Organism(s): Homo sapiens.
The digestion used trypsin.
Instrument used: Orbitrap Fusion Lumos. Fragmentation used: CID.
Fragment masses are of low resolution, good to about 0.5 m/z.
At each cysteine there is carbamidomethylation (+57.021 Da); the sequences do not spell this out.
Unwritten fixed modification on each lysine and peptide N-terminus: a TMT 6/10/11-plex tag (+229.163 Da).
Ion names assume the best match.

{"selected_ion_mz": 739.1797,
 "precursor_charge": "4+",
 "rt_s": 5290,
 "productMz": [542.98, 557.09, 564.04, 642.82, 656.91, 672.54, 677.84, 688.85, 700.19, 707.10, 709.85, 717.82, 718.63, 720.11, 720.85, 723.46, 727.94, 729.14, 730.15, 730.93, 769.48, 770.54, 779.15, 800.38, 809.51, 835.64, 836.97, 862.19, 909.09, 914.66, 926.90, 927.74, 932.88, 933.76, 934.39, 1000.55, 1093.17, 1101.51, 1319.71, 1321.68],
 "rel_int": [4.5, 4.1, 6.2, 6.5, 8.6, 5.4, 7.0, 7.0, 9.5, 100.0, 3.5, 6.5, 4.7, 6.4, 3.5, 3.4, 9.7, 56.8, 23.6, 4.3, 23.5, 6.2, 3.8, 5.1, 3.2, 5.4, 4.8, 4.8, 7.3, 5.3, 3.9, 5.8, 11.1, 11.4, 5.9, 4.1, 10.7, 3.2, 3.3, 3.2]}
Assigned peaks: 542.98 [b6++] | 564.04 [y6++] | 642.82 [b8++] | 672.54 [y4] | 729.14 [b14+++] | 769.48 [y5] | 770.54 [y5 iso1] | 809.51 [b4-NH3] | 835.64 [y11++] | 914.66 [b13++] | 1093.17 [b14++]
Call: AAPKEEAEAMNNLKPPQAK, 99%
PTMs: only the fixed ones | Elemental formula: C119[13C]16H225N29[15N]4O37S | Bond coverage: 5 of 18 | Taxon: Homo sapiens | Observed mass: 2952.690 Da